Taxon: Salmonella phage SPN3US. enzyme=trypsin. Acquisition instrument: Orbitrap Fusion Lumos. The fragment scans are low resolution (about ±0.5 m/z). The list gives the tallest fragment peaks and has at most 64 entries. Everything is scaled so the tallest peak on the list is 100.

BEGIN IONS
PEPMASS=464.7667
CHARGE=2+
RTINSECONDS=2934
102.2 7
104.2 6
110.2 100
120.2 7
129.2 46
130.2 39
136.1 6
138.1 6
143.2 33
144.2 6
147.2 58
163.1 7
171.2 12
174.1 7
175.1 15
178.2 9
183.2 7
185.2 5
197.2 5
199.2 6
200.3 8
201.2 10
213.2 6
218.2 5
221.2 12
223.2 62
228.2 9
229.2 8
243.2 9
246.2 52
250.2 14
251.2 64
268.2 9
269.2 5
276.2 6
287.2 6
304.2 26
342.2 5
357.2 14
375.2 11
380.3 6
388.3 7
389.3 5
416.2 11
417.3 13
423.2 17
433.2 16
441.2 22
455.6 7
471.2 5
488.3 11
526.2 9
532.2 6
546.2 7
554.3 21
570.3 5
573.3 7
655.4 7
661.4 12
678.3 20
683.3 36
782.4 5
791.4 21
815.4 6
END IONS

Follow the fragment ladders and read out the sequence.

The precursor m/z of 464.7667 at charge 2+ translates to a neutral mass of 927.519 Da.

With water plus a proton (19.018) as the starting point, the y ladder from the C-terminus reads:
y1 147.2: +128.2 = K/Q
y2 246.2: +99.0 = V
y3 375.2: +129.0 = E
y4 488.3: +113.1 = L/I
y ion 678.3: +190.0 = unidentified residues
y ion 791.4: +113.1 = L/I
Remainder from the last y ion to MH+: 137.1 = H

From a start of one proton (1.007), the b ions read from the N-terminal end:
b2 251.2: +250.2 = a mass that would fit H + L/I, or S + Y
b ion 441.2: +190.0 = unidentified residues
b ion 554.3: +113.1 = L/I
b ion 683.3: +129.0 = E
b ion 782.4: +99.1 = V
Subtracting water and the last b ion from MH+: 128.1 = K/Q

The steps fix HL(190.0 Da)LEV(K/Q), where a mass stands for residues that they leave open. Each L may be isoleucine.

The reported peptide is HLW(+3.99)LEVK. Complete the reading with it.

190.0: W(+3.99), 190.074 by calculation
Peptide mass: 927.518 Da (calculated).

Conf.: very likely
Peak annotations:
m/z 129.2: y1-H2O
m/z 147.2: y1
m/z 223.2: a2
m/z 228.2: y2-H2O
m/z 246.2: y2
m/z 251.2: b2
m/z 357.2: y3-H2O
m/z 375.2: y3
m/z 423.2: b3-H2O
m/z 441.2: b3
m/z 471.2: y4-NH3
m/z 488.3: y4
m/z 554.3: b4
m/z 655.4: a5
m/z 661.4: y5-NH3
m/z 678.3: y5
m/z 683.3: b5
m/z 782.4: b6
m/z 791.4: y6